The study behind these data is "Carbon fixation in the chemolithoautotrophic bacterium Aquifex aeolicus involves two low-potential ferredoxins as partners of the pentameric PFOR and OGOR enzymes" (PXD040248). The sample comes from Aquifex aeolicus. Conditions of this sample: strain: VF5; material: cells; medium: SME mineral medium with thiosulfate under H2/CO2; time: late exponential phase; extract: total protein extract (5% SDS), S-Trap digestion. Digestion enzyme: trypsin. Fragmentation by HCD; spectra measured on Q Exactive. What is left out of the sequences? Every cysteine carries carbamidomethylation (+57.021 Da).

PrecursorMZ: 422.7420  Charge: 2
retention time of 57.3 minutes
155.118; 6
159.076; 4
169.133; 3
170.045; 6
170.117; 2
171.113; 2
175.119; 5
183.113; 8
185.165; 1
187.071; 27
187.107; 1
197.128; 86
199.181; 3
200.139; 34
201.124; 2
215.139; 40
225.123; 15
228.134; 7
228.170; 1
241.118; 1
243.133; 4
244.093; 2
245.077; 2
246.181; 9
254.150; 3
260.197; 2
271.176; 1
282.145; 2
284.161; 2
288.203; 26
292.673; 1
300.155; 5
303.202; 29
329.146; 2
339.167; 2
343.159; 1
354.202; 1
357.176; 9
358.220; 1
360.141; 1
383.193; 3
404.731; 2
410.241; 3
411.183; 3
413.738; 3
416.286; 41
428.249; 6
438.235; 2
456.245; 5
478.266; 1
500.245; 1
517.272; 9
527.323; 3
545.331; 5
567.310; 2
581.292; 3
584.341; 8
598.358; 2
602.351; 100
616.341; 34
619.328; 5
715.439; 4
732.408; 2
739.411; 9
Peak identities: {"y2 +VK": 246.18, "y3 +G": 303.20, "y4 +L": 416.29, "y5 +E": 545.33, "y6 +G": 602.35, "y7 +I": 715.44, "y7^2+": 358.22, "b2 +EI": 243.13, "b3 +G": 300.16, "y2-H2O": 228.17, "y5-H2O": 527.32, "y6-H2O": 584.34, "y6-H2O^2+": 292.67, "b2-H2O": 225.12, "b3-H2O": 282.15, "b4-H2O": 411.18, "b6-H2O": 581.29, "a2": 215.14, "precursor-H2O^2+": 413.74, "int GE-CO": 159.08, "int IG": 171.11, "int GE": 187.07, "int GELG": 357.18}
First choice: EIGELGVK (0.99)
PTMs: none
Chemical formula: C37H65N9O13
Error: -0.9 ppm
Matched intensity: 52%
Precursor neutral mass: 843.469 Da
Order not fixed by the main ion series: V7-K8